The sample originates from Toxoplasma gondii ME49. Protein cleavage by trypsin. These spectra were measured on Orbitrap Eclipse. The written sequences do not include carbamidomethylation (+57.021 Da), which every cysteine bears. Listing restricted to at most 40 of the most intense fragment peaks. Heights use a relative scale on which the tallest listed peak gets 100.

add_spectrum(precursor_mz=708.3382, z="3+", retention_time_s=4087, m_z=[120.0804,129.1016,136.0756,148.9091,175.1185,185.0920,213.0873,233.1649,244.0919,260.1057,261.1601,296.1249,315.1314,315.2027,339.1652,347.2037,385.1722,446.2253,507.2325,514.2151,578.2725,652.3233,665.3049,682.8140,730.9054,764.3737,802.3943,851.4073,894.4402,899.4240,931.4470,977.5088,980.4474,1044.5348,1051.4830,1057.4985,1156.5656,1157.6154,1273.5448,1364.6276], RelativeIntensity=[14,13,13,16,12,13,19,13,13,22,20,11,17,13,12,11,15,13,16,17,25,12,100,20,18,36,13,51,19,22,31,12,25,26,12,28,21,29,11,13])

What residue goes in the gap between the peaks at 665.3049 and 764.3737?
The residue mass of valine (V) is 99.0684, which matches the gap of 99.0688.

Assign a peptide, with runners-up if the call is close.
SSSALLEAPSEAESVSACATR - 99%

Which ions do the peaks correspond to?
[(665.3049, "y6"), (851.4073, "y8"), (764.3737, "y7"), (931.4470, "y18++"), (578.2725, "y5"), (980.4474, "y9"), (682.8140, "y13++"), (315.1314, "b4-H2O"), (514.2151, "int(PSEAE)"), (507.2325, "y4"), (385.1722, "int(EAPS)"), (244.0919, "b3-H2O"), (446.2253, "b5"), (185.0920, "int(PS)"), (1364.6276, "y13"), (1051.4830, "y10"), (175.1185, "y1"), (347.2037, "y3")]